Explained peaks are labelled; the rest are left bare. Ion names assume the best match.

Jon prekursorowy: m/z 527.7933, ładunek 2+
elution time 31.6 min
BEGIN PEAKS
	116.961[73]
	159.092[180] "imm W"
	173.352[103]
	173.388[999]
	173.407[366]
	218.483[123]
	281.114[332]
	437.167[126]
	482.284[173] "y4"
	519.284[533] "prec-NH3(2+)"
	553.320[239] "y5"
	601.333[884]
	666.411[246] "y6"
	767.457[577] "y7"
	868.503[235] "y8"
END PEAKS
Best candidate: WTTLAHVAR (confidence 0.99)
Molecular formula: C48H75N15O12; Monoisotopic mass: 1053.5720 Da; Error: +0.1 ppm; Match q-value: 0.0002; Taxon: Ferrimicrobium acidiphilum; Neutral mass: 1053.572 Da; Order not shown by the fragments: H6-R9

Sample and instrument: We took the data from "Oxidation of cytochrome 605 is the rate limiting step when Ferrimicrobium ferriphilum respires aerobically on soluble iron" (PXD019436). The sample was sourced from Ferrimicrobium acidiphilum DSM 19497. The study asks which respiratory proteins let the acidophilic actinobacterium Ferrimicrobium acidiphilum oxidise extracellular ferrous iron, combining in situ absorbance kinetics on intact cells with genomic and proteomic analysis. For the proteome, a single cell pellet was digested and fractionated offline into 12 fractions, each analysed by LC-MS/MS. The sample: run type: fraction series; strain: DSM 19497; material: cells; fraction: basic reverse phase fraction 02. The protease here was trypsin. The instrument in this experiment was Orbitrap Fusion; ions were fragmented by HCD.